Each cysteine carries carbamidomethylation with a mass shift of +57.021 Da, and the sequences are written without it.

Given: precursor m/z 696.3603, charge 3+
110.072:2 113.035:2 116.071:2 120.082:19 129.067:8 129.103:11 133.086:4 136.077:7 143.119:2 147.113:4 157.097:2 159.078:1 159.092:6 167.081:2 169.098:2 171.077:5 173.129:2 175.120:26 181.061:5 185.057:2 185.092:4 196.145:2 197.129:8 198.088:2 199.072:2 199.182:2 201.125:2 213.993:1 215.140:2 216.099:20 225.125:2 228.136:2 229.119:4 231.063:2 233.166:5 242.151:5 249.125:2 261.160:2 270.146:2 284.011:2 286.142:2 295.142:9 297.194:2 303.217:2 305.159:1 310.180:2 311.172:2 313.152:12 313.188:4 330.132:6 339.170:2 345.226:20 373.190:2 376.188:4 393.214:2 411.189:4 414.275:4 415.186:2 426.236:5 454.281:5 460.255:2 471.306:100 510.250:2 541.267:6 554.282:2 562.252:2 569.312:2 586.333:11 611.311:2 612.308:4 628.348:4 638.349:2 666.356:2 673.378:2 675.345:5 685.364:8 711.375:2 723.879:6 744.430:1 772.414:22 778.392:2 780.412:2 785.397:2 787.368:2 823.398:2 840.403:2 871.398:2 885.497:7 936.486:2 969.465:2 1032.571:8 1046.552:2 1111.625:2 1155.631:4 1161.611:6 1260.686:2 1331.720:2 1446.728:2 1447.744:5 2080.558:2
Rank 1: TNPSQLN(deam)AVEFLWDPAKR
Probability correct: 0.99
Close rivals: none
Modified residues: deamidation on N7
Mass error: +5.1 ppm
Matched intensity: 62%
Protein: Upstream-binding protein 1 (UBP1, Q9NZI7)
Protein positions: 162-179
Taxon: Homo sapiens
Precursor neutral mass: 2086.059 Da
Residues the ladder does not order: T1-N2, S4-Q5, P15-A16
Fragment assignments: {"175.12": "y1", "303.22": "y2", "471.31": "y4", "586.33": "y5", "772.41": "y6", "885.50": "y7", "1032.57": "y8", "1161.61": "y9", "1260.69": "y10", "1331.72": "y11", "666.36": "y11^2+", "1446.73": "y12", "723.88": "y12^2+", "780.41": "y13^2+", "936.49": "y16^2+", "216.10": "b2", "313.15": "b3", "454.28": "y4-17", "569.31": "y5-17", "198.09": "b2-18", "199.07": "b2-17", "295.14": "b3-18", "157.10": "internal PS-28", "167.08": "internal PS-18", "169.10": "internal PA", "185.09": "internal PS", "201.13": "internal LN(deam)-28", "229.12": "internal LN(deam)", "233.17": "internal FL-28", "242.15": "internal QL", "261.16": "internal FL", "286.14": "internal N(deam)AV", "297.19": "internal PAK", "376.19": "internal VEF", "415.19": "internal N(deam)AVE", "426.24": "internal PSQL", "541.27": "internal PSQLN(deam)", "120.08": "imm F", "159.09": "imm W"}

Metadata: The sample is from Homo sapiens. The digesting enzyme was trypsin. Fragmentation type: HCD.